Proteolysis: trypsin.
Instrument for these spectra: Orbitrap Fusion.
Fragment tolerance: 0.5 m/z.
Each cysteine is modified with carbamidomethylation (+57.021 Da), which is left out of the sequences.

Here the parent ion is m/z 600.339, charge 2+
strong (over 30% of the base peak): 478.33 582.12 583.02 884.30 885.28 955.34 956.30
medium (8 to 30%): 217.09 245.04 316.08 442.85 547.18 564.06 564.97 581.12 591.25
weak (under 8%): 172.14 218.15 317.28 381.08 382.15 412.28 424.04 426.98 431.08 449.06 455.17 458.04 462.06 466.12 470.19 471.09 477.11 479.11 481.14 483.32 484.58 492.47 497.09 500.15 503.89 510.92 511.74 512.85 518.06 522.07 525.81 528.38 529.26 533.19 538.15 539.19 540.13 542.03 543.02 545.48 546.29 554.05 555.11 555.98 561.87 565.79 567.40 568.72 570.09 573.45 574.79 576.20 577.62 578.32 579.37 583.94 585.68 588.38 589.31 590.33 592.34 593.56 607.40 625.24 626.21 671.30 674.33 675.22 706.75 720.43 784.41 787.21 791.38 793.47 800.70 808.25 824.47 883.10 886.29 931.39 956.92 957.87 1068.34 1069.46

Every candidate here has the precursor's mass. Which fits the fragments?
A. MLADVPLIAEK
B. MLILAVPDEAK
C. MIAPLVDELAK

Which one? C, MIAPLVDELAK. Matched fragment ions of the b and y series: 9 for A, 8 for B and 12 for C.

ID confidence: very high
Annotation: y6 at 674.33, y8 at 884.30, y8^2 at 442.85, y9 at 955.34, y9^2 at 478.33, b2 at 245.04, b3 at 316.08, b6 at 625.24, a2 at 217.09, p-H2O^2 at 591.25, y6+i at 675.22, y8+i at 885.28, y9+i at 956.30